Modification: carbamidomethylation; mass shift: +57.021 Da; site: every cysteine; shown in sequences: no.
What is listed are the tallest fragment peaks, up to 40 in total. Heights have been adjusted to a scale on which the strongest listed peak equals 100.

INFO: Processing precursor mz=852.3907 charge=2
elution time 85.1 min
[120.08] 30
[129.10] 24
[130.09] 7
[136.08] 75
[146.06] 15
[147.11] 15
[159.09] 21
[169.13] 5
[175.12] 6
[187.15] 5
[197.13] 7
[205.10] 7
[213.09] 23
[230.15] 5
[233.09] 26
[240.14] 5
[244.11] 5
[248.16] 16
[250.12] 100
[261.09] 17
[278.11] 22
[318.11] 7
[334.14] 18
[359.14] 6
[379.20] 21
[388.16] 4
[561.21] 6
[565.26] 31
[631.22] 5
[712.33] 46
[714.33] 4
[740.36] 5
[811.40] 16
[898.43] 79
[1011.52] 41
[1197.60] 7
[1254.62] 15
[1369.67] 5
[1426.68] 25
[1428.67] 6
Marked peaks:
120.08,imm. F
129.10,y1-H2O
130.09,y1-NH3
136.08,imm. Y
147.11,y1
159.09,imm. W
205.10,int FG
230.15,y2-H2O
244.11,int GW
248.16,y2
250.12,a2
261.09,b2-NH3
278.11,b2
318.11,b3-NH3
334.14,int FGE
359.14,int DGW
379.20,y3
565.26,y5
712.33,y6
811.40,y7
898.43,y8
1011.52,y9
1197.60,y10
1254.62,y11
Best match: NYGDGWISVFGEMTK, 0.99
Monoisotopic mass: 1702.7661 Da
Precursor error: +0.4 ppm
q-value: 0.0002
Protein match: Chitin-binding type-2 domain-containing protein (DPMN_064731, A0A9D4CE42)
Precursor neutral mass: 1702.767 Da
Order not shown by the fragments: N1-Y2, G3-D4, G11-E12

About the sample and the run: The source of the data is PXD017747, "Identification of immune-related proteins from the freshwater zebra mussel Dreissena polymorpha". Source species: Dreissena polymorpha. The proteins had been digested by trypsin. Analysis was carried out on Q Exactive HF.